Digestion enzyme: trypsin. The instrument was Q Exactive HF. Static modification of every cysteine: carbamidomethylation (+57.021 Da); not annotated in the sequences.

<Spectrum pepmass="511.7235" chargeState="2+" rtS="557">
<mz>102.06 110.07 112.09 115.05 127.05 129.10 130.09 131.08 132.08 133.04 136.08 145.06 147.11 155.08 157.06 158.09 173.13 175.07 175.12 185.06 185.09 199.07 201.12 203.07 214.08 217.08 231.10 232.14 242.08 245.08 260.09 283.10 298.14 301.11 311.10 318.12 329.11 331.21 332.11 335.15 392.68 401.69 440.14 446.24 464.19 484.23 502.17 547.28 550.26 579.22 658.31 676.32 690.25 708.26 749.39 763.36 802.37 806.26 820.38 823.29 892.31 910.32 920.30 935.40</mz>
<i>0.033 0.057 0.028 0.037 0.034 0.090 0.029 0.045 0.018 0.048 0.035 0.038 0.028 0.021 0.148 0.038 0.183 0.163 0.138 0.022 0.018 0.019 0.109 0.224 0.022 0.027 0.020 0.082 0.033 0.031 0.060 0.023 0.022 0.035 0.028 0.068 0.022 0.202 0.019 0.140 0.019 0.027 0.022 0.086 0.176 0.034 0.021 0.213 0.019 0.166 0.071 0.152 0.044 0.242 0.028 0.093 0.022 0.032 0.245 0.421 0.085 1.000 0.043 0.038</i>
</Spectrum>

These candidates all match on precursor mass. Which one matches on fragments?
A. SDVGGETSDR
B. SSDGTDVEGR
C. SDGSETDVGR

The answer is C, SDGSETDVGR. b and y ions matched to peaks: 4 for A, 5 for B and 11 for C.

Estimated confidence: very high
Peak identities: y8 (820.38) | b2 (203.07) | y5 (547.28) | y3 (331.21) | a2 (175.07) | y6 (676.32) | y1 (175.12) | y7 (763.36) | y4 (446.24) | y2 (232.14) | y6-H2O (658.31) | b3 (260.09) | y1-NH3 (158.09) | y9 (935.40) | Imm-E (102.06) | b3-H2O (242.08) | Imm-R-NH3 (112.09) | y8-H2O²⁺ (401.69) | b2-H2O (185.06) | y8-H2O (802.37) | b4-H2O (329.11)
Likely also present: ISDEDECR (2+, m/z 512.21): b2 (201.12) | y2 (335.15) | y3 (464.19) | y4 (579.22) | y5 (708.26) | y6 (823.29) | y7 (910.32)